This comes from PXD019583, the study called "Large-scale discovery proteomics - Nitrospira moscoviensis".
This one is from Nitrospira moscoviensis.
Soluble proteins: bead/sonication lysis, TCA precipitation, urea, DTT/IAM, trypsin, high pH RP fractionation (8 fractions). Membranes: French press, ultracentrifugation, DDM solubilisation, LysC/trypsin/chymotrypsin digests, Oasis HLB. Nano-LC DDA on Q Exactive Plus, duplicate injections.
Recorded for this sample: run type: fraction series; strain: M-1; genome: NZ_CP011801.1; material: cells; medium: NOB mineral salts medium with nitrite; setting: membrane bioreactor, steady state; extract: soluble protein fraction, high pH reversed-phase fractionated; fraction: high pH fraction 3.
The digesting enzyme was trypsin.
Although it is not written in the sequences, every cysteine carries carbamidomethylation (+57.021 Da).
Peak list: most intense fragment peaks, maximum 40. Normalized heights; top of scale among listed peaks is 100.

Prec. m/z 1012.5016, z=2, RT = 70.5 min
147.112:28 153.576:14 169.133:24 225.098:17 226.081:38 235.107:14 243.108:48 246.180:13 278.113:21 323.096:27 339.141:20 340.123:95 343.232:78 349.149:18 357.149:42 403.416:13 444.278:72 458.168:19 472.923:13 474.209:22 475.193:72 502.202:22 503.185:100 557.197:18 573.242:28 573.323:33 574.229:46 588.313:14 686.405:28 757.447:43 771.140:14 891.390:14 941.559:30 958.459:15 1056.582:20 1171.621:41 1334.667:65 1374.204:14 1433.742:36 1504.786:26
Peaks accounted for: 147.112 (y1+), 225.098 (b2-H2O+), 226.081 (b2-NH3+), 235.107 (internal-YA), 243.108 (b2+), 246.180 (y2+), 278.113 (internal-NY), 339.141 (b3-H2O+), 340.123 (b3-NH3+), 343.232 (y3+), 349.149 (internal-NYA), 357.149 (b3+), 444.278 (y4+), 502.202 (b4-H2O+), 503.185 (b4-NH3+), 573.242 (b5-H2O+), 573.323 (y5+), 574.229 (b5-NH3+), 686.405 (y6+), 757.447 (y7+), 941.559 (y9+), 1056.582 (y10+), 1171.621 (y11+), 1334.667 (y12+), 1433.742 (y13+), 1504.786 (y14+)
Proposed sequence: QNNYAVYN(deam)DAIAIETPVK
ID confidence: high
Explained intensity: 78%
Cleavages seen: 15 of 17
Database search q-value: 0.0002
Protein's organism: Nitrospira moscoviensis